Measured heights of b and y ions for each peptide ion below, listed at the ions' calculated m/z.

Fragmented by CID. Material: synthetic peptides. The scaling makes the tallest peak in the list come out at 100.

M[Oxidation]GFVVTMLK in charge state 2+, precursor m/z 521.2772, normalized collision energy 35
147.113 1 y1
205.064 18 b2
260.197 14 y2
296.180 1 y5²⁺
345.715 1 y6²⁺
352.133 55 b3
391.237 5 y3
419.249 2 y7²⁺
451.201 21 b4
492.285 35 y4
550.269 9 b5
591.353 56 y5
651.317 2 b6
690.422 100 y6
782.358 3 b7
837.490 16 y7
894.512 7 y8
895.442 12 b8

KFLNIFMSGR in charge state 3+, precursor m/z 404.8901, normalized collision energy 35
160.090 1 y3²⁺
175.119 2 y1
195.131 1 b3²⁺
225.610 10 y4²⁺
232.140 5 y2
252.152 1 b4²⁺
276.171 2 b2
299.144 28 y5²⁺
308.694 5 b5²⁺
319.172 32 y3
355.686 2 y6²⁺
382.229 49 b6²⁺
389.255 2 b3
412.708 1 y7²⁺
447.749 11 b7²⁺
450.213 100 y4
469.250 1 y8²⁺
491.265 5 b8²⁺
503.298 12 b4
519.776 1 b9²⁺
542.784 2 y9²⁺
597.281 16 y5
616.382 63 b5
710.365 1 y6
763.450 11 b6
824.408 1 y7
894.491 1 b7

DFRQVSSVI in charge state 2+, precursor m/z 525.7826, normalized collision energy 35
231.170 4 y2
263.103 1 b2
274.135 2 b4²⁺
318.202 2 y3
323.669 1 b5²⁺
367.185 1 b6²⁺
394.735 1 y7²⁺
405.234 7 y4
410.701 4 b7²⁺
419.204 2 b3
460.235 100 b8²⁺
468.269 1 y8²⁺
504.303 2 y5
547.262 1 b4
632.361 1 y6
646.331 18 b5
733.363 8 b6
788.462 2 y7
820.395 13 b7
919.463 25 b8